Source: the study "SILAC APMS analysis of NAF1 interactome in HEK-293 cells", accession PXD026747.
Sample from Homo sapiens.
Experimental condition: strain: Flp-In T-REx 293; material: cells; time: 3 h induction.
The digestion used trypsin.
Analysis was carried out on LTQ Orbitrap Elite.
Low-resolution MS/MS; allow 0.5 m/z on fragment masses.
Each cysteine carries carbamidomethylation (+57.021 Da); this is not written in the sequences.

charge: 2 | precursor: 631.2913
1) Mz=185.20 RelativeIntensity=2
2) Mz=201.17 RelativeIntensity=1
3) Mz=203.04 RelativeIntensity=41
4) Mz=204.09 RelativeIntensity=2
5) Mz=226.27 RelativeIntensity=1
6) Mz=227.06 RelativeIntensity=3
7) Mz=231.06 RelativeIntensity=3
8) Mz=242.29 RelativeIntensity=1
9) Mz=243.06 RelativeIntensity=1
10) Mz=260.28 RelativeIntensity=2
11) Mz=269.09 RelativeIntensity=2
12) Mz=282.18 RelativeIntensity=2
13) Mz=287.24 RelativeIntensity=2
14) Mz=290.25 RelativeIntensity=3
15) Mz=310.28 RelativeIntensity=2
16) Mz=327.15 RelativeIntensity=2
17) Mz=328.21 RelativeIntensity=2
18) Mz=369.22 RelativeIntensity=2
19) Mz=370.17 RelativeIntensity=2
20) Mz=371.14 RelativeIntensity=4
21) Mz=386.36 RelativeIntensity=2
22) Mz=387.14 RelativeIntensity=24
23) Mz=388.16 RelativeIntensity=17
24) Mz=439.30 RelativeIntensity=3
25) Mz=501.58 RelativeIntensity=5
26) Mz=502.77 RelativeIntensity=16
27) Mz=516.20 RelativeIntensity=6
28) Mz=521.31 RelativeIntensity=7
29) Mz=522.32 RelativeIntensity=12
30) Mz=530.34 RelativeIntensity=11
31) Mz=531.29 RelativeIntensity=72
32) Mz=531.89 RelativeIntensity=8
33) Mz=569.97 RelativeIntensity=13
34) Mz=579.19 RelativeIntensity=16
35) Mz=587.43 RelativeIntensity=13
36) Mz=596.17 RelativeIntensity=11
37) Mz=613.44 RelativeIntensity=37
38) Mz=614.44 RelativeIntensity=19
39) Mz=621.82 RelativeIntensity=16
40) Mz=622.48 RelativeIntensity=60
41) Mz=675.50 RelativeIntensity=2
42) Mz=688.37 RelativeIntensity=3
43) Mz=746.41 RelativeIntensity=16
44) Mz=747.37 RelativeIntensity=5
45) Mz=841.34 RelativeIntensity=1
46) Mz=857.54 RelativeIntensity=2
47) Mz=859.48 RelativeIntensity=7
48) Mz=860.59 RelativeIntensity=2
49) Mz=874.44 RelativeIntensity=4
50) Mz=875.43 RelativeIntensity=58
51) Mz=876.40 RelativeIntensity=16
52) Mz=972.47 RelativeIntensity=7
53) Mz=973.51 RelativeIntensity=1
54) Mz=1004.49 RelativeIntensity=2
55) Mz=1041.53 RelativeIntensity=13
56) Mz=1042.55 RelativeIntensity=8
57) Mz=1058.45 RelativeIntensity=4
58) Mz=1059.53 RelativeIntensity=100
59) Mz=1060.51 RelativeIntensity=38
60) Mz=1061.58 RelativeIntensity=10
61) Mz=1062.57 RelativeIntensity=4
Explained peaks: 185.20 y(2)-H2O, 201.17 b(2), 203.04 y(2), 290.25 y(3), 369.22 y(4)-H2O, 387.14 y(4), 502.77 y(10) 2+, 516.20 y(5), 522.32 y(11)-H2O 2+, 530.34 b(11) 2+, 531.29 y(11) 2+, 569.97 b(12)-H2O 2+, 596.17 y(12) 2+, 613.44 b(7)-H2O, 614.44 b(7)-H2O iso1, 622.48 precursor-H2O 2+, 688.37 y(7), 746.41 b(8), 747.37 b(8) iso1, 857.54 b(9)-H2O, 875.43 b(9), 876.40 b(9) iso1, 972.47 b(10), 973.51 b(10) iso1, 1041.53 b(11)-H2O, 1059.53 b(11), 1060.51 b(11) iso1
Shortlist:
- AEGPGR[Label:13C(6)]GDEPSPS [confident]
Modifications: a heavy SILAC label on R6
Molecular formula: C44[13C]6H78N16O22
Error: +0.2 ppm
Share of listed intensity explained: 78%
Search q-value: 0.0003
Observed mass: 1260.568 Da
Order taken from the database: P4-R6, G7-D8, P12-S13